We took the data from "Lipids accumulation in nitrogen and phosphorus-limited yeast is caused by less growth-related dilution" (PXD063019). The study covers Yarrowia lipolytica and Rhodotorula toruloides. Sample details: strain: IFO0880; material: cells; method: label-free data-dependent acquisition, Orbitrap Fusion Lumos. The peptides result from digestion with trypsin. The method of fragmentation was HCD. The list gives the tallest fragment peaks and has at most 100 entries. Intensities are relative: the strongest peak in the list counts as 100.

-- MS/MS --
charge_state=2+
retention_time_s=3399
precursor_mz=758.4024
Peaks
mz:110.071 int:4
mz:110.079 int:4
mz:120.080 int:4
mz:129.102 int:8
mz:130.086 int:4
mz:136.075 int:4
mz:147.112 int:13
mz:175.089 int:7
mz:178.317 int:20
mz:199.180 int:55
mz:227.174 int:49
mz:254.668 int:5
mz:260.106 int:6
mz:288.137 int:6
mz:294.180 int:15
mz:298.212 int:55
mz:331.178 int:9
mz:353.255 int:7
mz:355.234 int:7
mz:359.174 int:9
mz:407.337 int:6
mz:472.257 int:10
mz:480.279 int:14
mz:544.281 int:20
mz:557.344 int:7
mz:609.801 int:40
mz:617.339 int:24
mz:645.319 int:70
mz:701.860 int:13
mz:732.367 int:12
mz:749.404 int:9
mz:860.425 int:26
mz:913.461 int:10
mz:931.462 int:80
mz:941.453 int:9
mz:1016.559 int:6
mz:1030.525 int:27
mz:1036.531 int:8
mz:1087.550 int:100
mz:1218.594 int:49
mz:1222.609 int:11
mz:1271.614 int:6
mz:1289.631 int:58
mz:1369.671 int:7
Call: LLAMGVAQDHSVFK (very strong, 99%)
Elemental formula: C68H110N18O19S
Precursor error: -0.8 ppm
Share of listed intensity explained: 88%
Bonds covered: 12 of 13
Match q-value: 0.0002
Neutral mass: 1514.790 Da
Interpreted peaks:
imm. H 110.07
imm. F 120.08
y1-H2O 129.10
y1-NH3 130.09
y1 147.11
a2 199.18
b2 227.17
int AMG 260.11
int MGV 288.14
y2 294.18
b3 298.21
int AMGV 359.17
y4 480.28
y10²⁺ 544.28
y11²⁺ 609.80
y5 617.34
y12²⁺ 645.32
y13²⁺ 701.86
y6 732.37
prec-H2O²⁺ 749.40
y7 860.43
y8-H2O 913.46
y8 931.46
y9 1030.53
b10 1036.53
y10 1087.55
y11 1218.59
b12 1222.61
y12-H2O 1271.61
y12 1289.63